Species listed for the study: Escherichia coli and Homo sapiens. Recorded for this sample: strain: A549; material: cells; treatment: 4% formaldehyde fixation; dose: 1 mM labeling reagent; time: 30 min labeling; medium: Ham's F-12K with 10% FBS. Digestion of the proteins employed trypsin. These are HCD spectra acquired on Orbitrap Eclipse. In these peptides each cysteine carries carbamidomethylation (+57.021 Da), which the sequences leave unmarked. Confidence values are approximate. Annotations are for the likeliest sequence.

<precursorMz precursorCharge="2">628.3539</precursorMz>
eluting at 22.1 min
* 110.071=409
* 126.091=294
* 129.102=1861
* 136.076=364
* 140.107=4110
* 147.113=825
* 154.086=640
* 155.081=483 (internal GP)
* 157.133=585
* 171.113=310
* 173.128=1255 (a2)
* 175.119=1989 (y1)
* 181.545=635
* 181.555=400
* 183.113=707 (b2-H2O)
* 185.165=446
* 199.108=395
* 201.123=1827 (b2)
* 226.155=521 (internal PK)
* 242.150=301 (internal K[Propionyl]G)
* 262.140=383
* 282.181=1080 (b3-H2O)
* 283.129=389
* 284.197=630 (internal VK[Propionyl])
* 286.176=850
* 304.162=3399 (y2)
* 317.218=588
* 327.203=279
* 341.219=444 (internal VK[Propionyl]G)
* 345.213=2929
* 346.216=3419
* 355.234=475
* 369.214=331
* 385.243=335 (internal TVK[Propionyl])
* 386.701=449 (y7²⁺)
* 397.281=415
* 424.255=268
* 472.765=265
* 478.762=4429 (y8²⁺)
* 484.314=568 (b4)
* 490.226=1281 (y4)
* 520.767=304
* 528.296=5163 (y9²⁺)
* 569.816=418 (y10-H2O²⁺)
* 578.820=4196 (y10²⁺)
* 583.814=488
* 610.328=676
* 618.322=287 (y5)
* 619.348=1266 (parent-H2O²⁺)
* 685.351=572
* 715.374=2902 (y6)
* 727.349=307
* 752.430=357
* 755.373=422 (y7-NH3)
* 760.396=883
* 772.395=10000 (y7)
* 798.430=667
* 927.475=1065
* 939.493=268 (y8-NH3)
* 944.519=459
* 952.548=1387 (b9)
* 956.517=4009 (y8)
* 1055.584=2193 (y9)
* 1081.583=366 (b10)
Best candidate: VTVK[Propionyl]GPKGEER
ID confidence: 90%
Runners-up: nothing close
Modifications: propionylation on K4 | Chemical formula: C54H94N16O18 | Calculated monoisotopic mass: 1254.6932 Da | Error: +0.0 ppm | Matched intensity: 66% | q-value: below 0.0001 | From protein: Filamin-A (FLNA, P21333)